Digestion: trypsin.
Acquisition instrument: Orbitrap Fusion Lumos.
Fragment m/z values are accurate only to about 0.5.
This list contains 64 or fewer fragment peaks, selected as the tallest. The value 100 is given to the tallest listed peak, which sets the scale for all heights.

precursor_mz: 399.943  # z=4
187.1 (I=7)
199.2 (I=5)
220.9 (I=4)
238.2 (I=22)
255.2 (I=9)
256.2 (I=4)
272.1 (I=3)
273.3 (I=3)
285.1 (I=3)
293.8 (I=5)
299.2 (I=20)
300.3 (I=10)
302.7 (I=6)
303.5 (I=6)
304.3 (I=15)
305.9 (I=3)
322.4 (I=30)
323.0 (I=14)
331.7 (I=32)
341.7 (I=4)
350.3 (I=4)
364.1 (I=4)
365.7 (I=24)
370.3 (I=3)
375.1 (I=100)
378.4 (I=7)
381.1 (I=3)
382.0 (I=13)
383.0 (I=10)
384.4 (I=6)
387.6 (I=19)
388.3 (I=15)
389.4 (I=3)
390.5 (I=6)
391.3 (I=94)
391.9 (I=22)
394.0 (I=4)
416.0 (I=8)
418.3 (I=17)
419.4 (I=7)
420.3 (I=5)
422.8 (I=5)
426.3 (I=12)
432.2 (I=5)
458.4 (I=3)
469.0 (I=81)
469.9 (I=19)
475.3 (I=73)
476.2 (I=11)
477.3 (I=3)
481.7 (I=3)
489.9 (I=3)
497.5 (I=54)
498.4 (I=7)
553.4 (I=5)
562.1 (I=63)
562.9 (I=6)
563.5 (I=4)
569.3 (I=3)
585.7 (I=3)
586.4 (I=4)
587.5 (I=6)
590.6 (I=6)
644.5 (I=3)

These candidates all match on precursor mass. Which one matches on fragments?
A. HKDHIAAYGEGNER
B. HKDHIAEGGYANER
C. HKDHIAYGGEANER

A
Matches (b and y ions) = 15 for A, 9 for B and 9 for C.

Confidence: fairly confident
What each peak is: 375.1: b_10³⁺; 469.0: b_8²⁺; 475.3: y_4; 562.1: b_10²⁺; 497.5: b_9²⁺; 238.2: a_2 or y_4²⁺; 387.6: b_7²⁺; 418.3: y_3; 304.3: y_2; 476.2: y_4 iso1